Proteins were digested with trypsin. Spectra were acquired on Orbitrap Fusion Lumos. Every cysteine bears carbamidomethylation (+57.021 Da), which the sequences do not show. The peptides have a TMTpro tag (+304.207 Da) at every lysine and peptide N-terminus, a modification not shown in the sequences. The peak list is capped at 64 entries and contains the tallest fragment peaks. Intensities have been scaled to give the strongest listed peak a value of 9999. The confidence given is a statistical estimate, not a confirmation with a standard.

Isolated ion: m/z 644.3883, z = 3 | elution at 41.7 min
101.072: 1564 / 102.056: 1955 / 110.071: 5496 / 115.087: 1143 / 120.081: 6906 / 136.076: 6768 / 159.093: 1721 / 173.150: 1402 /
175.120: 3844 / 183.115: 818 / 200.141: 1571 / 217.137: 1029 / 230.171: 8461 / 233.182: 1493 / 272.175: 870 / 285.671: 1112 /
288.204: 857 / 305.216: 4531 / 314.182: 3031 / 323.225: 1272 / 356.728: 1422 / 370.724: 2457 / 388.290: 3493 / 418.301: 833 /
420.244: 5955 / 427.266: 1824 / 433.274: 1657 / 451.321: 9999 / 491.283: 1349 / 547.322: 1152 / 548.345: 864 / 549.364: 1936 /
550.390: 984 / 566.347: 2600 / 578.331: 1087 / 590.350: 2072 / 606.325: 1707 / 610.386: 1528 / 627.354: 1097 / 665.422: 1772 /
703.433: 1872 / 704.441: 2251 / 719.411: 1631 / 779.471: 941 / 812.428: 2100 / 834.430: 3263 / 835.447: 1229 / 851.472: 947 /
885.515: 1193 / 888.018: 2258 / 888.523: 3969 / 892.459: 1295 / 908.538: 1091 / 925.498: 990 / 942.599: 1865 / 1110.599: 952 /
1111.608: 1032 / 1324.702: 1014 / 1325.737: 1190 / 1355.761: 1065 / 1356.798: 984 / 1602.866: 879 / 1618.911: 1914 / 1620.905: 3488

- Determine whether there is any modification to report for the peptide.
  No, nothing to report.

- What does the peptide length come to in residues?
  8 residues.

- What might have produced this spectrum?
  DWLDKVDK
Estimated probability: 99%

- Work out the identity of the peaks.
  451.321: y1+; 566.347: y2+; 665.422: y3+; 549.364: y4++; 420.244: b1+; 606.325: b2+; 719.411: b3+; 834.430: b4+; 548.345: y2-H2O+; 578.331: a2+; 159.093: imm W; 305.216: whole tag

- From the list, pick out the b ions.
  b1, b2, b3 and b4.